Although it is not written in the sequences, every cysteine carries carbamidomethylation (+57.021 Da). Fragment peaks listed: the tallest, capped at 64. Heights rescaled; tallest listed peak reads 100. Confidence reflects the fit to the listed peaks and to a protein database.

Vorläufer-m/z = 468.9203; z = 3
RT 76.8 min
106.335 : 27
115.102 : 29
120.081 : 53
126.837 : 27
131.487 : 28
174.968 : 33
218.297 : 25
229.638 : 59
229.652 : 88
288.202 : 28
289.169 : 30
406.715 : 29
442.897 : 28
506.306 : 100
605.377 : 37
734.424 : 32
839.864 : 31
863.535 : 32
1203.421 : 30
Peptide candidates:
1. VQSLQDEVAFLR: 0.90
Modifications: none
Elemental formula: C62H101N17O20
Theoretical neutral mass: 1403.7409 Da
Matched intensity: 33%
Bonds covered: 4 of 11
Residues the ladder does not order: V1-D6, A9-F10, L11-R12
Annotation: 120.081 imm(F); 288.202 y2; 506.306 y4; 605.377 y5; 734.424 y6

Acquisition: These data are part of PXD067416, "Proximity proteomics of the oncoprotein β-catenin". Organism(s): Homo sapiens. Proteolytic enzyme: trypsin. Acquired on LTQ Orbitrap Velos with HCD.